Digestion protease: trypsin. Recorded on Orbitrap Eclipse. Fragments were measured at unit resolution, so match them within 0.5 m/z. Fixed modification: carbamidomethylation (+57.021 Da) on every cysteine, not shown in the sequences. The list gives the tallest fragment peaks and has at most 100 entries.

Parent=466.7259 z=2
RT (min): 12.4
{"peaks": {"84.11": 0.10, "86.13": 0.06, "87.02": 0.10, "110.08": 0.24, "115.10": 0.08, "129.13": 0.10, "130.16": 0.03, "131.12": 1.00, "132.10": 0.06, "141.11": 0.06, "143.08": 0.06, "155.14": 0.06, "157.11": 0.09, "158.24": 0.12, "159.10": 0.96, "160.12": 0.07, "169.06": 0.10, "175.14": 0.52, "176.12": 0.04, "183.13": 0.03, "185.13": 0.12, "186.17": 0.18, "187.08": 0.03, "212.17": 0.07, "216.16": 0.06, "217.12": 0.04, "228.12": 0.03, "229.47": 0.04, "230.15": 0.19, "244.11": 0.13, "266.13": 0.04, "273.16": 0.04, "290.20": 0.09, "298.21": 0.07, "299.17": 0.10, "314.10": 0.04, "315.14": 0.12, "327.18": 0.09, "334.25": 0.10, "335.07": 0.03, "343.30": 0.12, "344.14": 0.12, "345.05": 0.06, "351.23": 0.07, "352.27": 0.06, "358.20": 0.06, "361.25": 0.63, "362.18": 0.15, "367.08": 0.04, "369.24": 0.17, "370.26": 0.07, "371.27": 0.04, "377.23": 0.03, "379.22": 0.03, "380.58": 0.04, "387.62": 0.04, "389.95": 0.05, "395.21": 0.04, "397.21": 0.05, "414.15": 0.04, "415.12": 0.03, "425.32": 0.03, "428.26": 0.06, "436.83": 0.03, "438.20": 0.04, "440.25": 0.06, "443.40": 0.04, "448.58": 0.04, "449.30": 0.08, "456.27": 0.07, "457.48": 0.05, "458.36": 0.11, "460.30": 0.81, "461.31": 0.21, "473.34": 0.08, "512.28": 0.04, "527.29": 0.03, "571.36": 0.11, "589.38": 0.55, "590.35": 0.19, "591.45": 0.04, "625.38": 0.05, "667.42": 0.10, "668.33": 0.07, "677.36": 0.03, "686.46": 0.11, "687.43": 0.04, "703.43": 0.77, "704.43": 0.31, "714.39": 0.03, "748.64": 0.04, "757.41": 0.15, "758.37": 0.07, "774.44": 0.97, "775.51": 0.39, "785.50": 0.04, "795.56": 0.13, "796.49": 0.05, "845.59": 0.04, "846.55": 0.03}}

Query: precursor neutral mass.
Neutral mass: 931.437 Da; formula: (m/z − 1.00728) × 2.

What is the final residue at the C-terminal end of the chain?
Arginine [R].

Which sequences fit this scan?
- SAANEVADR (99%)

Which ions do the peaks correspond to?
131.12 [a2], 774.44 [y7], 159.10 [b2], 460.30 [y4], 703.43 [y6], 361.25 [y3], 589.38 [y5], 175.14 [y1], 775.51 [y7 iso1], 704.43 [y6 iso1], 461.31 [y4 iso1], 230.15 [b3], 590.35 [y5 iso1], 757.41 [y7-NH3], 362.18 [y3 iso1], 343.30 [y3-H2O or y6-H2O²⁺], 158.24 [y1-NH3], 571.36 [y5-H2O], 157.11 [y1-H2O], 290.20 [y2], 327.18 [b4-NH3], 473.34 [b5], 212.17 [b3-H2O], 456.27 [b5-NH3], 141.11 [b2-H2O], 625.38 [b7-H2O], 273.16 [y2-NH3]

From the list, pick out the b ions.
b2, b3 and b5.

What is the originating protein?
Cytosolic Fe-S cluster assembly factor NUBP1 homolog (TGME49_280730, A0A125YQ56), residues 149 to 157.

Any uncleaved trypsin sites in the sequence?
Zero missed sites.

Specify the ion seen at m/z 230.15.
The annotation at m/z 230.15 is b3, which stands for the first 3 residues (SAA), charge 1+.